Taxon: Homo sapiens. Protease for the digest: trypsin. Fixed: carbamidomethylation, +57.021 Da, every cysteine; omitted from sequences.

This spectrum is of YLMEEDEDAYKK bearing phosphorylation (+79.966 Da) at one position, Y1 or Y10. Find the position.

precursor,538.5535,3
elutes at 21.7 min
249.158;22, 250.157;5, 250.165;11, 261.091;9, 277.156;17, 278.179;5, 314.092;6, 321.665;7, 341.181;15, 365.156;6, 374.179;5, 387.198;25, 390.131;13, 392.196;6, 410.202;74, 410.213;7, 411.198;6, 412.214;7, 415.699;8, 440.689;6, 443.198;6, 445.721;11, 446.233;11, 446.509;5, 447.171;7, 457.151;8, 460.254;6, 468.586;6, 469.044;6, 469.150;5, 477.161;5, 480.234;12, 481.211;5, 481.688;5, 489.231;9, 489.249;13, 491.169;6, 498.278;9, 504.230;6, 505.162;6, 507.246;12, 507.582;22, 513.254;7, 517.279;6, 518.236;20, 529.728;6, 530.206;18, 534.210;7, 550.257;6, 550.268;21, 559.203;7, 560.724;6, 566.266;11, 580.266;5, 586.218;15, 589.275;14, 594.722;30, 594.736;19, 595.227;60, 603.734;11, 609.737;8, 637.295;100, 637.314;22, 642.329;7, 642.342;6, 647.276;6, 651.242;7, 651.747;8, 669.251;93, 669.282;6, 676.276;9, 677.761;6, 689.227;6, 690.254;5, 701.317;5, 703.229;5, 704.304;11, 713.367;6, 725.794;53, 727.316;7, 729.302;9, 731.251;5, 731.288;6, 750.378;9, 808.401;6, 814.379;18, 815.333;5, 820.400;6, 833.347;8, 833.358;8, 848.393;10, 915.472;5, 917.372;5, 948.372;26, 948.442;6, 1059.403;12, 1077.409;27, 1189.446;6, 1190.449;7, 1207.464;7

What is seen for y10(2+) at 669.251, y11(2+) at 725.794 and y8 at 1077.409 fits Y10 and does not fit Y1. YLMEEDEDAY[Phospho]KK, modified at Y10.

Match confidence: 0.99
Explained peaks: 249.158 is a2, 277.156 is b2, 390.131 is internal-MEE, 505.162 is internal-MEED, 518.236 is y3, 530.206 is y8-H2O(2+), 589.275 is y4, 594.722 is y9-H2O(2+), 595.227 is y9-NH3(2+), 603.734 is y9(2+), 669.251 is y10(2+), 704.304 is y5, 725.794 is y11(2+), 815.333 is y6-H2O, 833.347 is y6, 948.372 is y7, 1059.403 is y8-H2O, 1077.409 is y8, 1189.446 is y9-NH3, 1190.449 is y9-NH3+i